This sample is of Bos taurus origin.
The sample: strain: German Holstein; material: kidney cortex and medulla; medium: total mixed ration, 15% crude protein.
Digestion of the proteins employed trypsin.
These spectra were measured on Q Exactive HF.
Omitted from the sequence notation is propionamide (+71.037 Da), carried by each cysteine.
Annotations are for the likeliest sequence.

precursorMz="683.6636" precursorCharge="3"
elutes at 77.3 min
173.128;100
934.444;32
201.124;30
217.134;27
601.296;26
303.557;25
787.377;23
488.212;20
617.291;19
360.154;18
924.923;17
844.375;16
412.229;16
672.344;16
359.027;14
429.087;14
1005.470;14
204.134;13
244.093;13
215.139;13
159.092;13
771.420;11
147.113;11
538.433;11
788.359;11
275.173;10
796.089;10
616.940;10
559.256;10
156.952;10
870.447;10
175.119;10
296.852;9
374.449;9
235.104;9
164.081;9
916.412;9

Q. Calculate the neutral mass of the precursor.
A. Subtract 1.00728 from the m/z and multiply the result by 3: 2047.969 Da.

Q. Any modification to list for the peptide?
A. Yes, the peptide carries oxidation on M14.

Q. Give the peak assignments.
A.
147.113 → y1
204.134 → y2
275.173 → y3
412.229 → y4
559.256 → y5
672.344 → y6
787.377 → y7
934.444 → y8
1005.470 → y9
924.923 → y16++
201.124 → b2
870.447 → y8-CH4SO
916.412 → y16-NH3++
173.128 → a2
244.093 → DQ internal
360.154 → PFD internal
488.212 → PFDQ internal
601.296 → PFDQI internal

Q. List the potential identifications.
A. SLPFDQINEAFDLM(+15.99)HAGK
Probability correct: 0.98

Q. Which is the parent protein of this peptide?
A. Alcohol dehydrogenase class-3 (ADH5, Q3ZC42), residues 349 to 366.

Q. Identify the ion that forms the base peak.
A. m/z 173.128 corresponds to a2, i.e. the first 2 residues (SL), charge 1+, minus CO.